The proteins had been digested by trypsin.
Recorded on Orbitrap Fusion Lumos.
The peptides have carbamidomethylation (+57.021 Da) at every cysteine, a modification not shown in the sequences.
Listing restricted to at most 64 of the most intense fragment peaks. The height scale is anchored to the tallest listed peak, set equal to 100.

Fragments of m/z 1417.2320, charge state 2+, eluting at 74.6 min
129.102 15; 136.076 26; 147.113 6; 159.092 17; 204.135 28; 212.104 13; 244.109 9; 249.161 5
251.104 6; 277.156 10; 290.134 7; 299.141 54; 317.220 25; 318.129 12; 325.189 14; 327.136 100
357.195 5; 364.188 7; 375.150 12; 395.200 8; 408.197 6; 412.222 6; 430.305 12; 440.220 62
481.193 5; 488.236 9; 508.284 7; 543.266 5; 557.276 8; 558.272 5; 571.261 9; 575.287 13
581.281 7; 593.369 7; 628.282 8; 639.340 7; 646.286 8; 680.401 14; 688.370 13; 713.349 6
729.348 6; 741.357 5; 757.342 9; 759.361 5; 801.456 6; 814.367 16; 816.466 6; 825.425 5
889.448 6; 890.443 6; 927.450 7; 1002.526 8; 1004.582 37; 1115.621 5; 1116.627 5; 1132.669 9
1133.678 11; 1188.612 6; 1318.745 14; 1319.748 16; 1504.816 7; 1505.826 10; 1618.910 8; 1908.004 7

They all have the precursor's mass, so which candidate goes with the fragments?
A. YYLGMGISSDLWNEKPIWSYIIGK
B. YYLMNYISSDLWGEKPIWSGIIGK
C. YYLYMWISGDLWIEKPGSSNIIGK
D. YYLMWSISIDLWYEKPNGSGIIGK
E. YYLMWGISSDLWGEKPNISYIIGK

Choice E, YYLMWGISSDLWGEKPNISYIIGK. How many b and y ions match? 9 for A, 7 for B, 6 for C, 8 for D and 16 for E.

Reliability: fairly confident
Assigned peaks:
y1-H2O: 129.102
imm Y: 136.076
y1: 147.113
imm W: 159.092
y2: 204.135
internal PN: 212.104
internal WG: 244.109
internal YL-CO: 249.161
internal SY: 251.104
internal YL: 277.156
internal MW-CO: 290.134
a2: 299.141
y3: 317.220
internal MW: 318.129
internal PNI: 325.189
b2: 327.136
internal WGI: 357.195
internal ISY: 364.188
internal MWG: 375.150
internal YLM: 408.197
a3: 412.222
y4: 430.305
b3: 440.220
internal LMWG: 488.236
a4: 543.266
b4: 571.261
internal PNISY: 575.287
y5: 593.369
y6: 680.401
internal PNISYI: 688.370
a5: 729.348
b5: 757.342
b6: 814.367
b7: 927.450
y9: 1004.582
y10: 1132.669
y10 isotope: 1133.678
y21-H2O 2+: 1188.612
y12: 1318.745
y12 isotope: 1319.748
y13: 1504.816
y13 isotope: 1505.826